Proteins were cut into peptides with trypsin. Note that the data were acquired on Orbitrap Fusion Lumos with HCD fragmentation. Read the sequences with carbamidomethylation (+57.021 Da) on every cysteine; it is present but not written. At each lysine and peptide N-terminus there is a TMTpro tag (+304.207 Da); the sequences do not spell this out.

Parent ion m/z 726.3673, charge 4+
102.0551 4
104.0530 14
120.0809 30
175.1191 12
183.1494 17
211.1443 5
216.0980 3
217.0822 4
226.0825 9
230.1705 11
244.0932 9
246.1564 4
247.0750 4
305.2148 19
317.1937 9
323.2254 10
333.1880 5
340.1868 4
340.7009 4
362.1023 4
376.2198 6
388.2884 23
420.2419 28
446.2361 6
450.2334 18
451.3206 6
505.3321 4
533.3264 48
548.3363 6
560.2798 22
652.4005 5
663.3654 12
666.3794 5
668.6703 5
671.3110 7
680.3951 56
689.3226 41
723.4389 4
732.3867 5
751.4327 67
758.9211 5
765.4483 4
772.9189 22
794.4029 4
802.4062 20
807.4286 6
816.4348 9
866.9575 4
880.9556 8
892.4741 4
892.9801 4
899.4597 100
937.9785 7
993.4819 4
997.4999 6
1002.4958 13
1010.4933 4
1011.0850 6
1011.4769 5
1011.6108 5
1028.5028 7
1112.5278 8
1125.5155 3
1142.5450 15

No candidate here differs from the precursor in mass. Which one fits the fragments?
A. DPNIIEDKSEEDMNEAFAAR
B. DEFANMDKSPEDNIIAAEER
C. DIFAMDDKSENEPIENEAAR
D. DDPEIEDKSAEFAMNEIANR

Which one? C, DIFAMDDKSENEPIENEAAR. b and y ions that find a matching peak: 5 for A, 2 for B, 22 for C and 4 for D.

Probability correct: 99%
Ion assignments:
ion	m/z
imm(E)	102.0551
imm(M)	104.0530
imm(F)	120.0809
y1	175.1191
internal PI-28	183.1494
internal PI	211.1443
internal EN-28	216.0980
internal SE	217.0822
internal EN-18	226.0825
internal EN	244.0932
y2	246.1564
internal MD	247.0750
whole tag	305.2148
y3	317.1937
internal EPI	340.1868
internal MDD	362.1023
b1	420.2419
y4	446.2361
y8^2	450.2334
a2	505.3321
b2	533.3264
internal DK	548.3363
y5	560.2798
a3	652.4005
internal DDK	663.3654
y6-18	671.3110
b3	680.3951
y6	689.3226
a4	723.4389
b4	751.4327
b8^2	772.9189
internal MDDK	794.4029
y7	802.4062
b9-18^2	807.4286
b9^2	816.4348
b10^2	880.9556
y8	899.4597
b11^2	937.9785
b6	997.4999
b12^2	1002.4958
y9-18	1010.4933
y9-17	1011.4769
y9	1028.5028
b7	1112.5278
y10-17	1125.5155
y10	1142.5450